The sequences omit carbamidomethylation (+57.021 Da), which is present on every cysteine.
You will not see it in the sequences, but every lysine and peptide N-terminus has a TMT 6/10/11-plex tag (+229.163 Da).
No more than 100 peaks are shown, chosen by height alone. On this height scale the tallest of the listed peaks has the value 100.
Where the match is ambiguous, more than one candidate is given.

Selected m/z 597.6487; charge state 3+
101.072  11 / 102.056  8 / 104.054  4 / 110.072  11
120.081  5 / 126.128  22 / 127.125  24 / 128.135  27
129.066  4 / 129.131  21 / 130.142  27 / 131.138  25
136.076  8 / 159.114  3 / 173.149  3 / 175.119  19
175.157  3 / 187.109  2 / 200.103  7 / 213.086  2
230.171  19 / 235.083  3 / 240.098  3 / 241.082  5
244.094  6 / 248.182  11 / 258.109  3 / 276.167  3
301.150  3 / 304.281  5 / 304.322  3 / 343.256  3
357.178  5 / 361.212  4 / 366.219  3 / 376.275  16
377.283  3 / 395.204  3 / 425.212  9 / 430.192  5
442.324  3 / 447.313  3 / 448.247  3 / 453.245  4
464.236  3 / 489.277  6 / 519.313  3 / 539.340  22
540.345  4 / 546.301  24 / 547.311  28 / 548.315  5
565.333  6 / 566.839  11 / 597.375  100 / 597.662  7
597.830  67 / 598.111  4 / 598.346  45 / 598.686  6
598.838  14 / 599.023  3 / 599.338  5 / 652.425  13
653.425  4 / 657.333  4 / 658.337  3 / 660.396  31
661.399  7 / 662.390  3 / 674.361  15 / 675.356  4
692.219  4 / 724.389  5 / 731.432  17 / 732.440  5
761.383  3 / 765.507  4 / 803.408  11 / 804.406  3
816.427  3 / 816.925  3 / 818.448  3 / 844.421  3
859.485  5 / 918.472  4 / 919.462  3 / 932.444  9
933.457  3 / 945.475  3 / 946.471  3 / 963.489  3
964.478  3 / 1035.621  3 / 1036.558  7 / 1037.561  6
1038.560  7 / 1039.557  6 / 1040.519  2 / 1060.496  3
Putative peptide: MSVLAQEEQGGSAVR, confident
Monoisotopic mass: 1789.9195 Da
Error: +2.6 ppm
Explained intensity: 42%
Cleavages seen: 11 of 14
Precursor neutral mass: 1789.924 Da
Order not shown by the fragments: G11-V14
Peak identities: [(660.396, "b4"), (547.311, "b3"), (130.142, "reporter"), (128.135, "reporter"), (131.138, "reporter"), (127.125, "reporter"), (546.301, "y6"), (126.128, "reporter"), (129.131, "reporter"), (175.119, "y1"), (230.171, "tag ion"), (731.432, "b5"), (674.361, "y7"), (803.408, "y8"), (101.072, "imm. Q"), (932.444, "y9"), (102.056, "imm. E"), (661.399, "b4 isotope"), (489.277, "y5"), (548.315, "b3 isotope"), (732.440, "b5 isotope"), (859.485, "b6"), (361.212, "b1"), (104.054, "imm. M"), (657.333, "y7-NH3"), (804.406, "y8 isotope"), (519.313, "a3"), (448.247, "b2"), (658.337, "y7-NH3 isotope"), (1060.496, "y10")]

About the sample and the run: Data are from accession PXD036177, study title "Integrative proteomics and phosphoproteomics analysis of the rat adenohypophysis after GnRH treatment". The sample was prepared from Rattus norvegicus. Experimental condition: material: adenohypophysis; multiplexed conditions: negative control and GnRH (gonadorelin) treated. Peptides were produced with trypsin as the protease. Instrument: Q Exactive HF; fragmentation: HCD.